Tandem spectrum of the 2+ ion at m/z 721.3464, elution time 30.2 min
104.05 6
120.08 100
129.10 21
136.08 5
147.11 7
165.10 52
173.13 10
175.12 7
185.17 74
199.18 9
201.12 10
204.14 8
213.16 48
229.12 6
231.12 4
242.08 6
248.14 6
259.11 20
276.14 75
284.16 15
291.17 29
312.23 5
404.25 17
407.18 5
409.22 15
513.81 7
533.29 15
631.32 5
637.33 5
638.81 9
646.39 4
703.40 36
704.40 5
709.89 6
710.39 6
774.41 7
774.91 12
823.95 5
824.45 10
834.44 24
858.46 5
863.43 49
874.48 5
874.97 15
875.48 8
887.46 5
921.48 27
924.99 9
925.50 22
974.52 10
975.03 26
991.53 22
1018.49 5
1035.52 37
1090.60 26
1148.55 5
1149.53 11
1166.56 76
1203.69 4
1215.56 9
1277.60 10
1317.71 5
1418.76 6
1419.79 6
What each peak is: 147.11: y1 | 204.14: y2 | 291.17: y3 | 404.25: y4 | 533.29: y5 | 646.39: y6 | 703.40: y7 | 834.44: y8 | 921.48: y9 | 1035.52: y10 | 1166.56: y11 | 276.14: b2 | 407.18: b3 | 129.10: y1-H2O | 1018.49: y10-NH3 | 1148.55: y11-H2O | 1149.53: y11-NH3 | 1277.60: y12-NH3 | 638.81: y12-H2O 2+ | 259.11: b2-NH3 | 248.14: a2 | 173.13: internal-IS-CO | 201.12: internal-IS | 104.05: imm. M | 120.08: imm. F
First choice: FQMNSMGLEISGK
How sure: 99%
Could also be: -
Modifications: none | Precursor mass error: +2.9 ppm | Share of listed intensity explained: 51% | Measured neutral mass: 1440.678 Da

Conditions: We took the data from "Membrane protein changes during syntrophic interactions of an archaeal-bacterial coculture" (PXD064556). The study covers Nitratidesulfovibrio vulgaris str. Hildenborough and Methanococcus maripaludis S2. Sample details: material: whole cells; medium: CCMA medium, anaerobic, 37 °C; time: stationary phase. The protease here was trypsin. These are HCD spectra acquired on Orbitrap Exploris 480.